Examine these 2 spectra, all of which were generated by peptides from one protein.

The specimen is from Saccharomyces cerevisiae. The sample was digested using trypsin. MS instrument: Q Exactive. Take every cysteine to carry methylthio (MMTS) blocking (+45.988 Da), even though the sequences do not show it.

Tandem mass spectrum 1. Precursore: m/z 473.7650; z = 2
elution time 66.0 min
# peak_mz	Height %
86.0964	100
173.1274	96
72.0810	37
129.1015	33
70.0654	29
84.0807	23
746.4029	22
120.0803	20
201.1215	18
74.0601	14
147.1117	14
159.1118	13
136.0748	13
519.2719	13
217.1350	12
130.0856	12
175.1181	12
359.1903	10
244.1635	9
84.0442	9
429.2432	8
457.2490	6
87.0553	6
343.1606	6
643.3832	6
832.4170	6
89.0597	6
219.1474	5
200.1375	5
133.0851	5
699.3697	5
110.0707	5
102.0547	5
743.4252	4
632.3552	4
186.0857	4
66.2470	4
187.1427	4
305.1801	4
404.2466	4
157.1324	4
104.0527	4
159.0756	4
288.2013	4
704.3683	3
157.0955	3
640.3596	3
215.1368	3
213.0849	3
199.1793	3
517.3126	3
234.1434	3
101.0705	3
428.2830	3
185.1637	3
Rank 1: SINIDVASK
How sure: near certain, 99%
Marked peaks:
147.11	y1
234.14	y2
305.18	y3
404.25	y4
519.27	y5
632.36	y6
746.40	y7
201.12	b2
129.10	y1-H2O
130.09	y1-NH3
173.13	a2
159.08	int. AS
343.16	int. NID
72.08	V immonium
84.08	K-NH3 immonium
86.10	L/I immonium
87.06	N immonium

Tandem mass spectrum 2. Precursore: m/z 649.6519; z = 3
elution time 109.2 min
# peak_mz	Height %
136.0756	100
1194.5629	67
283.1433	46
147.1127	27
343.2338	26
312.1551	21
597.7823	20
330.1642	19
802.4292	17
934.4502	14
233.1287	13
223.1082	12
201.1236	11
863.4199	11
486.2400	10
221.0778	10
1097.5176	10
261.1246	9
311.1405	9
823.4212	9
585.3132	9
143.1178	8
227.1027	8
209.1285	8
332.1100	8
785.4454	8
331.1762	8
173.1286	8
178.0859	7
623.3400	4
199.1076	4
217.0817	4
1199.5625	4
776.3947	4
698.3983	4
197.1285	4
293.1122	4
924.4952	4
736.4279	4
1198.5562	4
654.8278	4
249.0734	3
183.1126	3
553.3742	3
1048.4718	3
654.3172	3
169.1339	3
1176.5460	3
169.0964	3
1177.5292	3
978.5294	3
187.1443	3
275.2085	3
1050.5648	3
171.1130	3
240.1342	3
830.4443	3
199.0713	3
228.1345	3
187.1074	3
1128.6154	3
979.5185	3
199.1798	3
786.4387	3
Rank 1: FYESLIPYASNEEEKK
How sure: near certain, 99%
Marked peaks:
147.11	y1
275.21	y2
863.42	y7
934.45	y8
1097.52	y9
1194.56	y10
597.78	y10 2+
654.32	y11 2+
311.14	b2
1176.55	y10-H2O
1177.53	y10-NH3
283.14	a2
173.13	int. SL-CO
183.11	int. SL-H2O
199.07	int. ES-H2O
201.12	int. SL
217.08	int. ES
233.13	int. PY-CO
261.12	int. PY
293.11	int. YE
312.16	int. ESL-H2O
330.16	int. ESL
136.08	Y immonium

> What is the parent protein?
Sulfite reductase [NADPH] flavoprotein component (MET10, P39692).

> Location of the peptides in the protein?
SINIDVASK (382-390), FYESLIPYASNEEEKK (750-765).

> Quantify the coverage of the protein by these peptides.
Coverage by residue: 25 of 1035 (2%).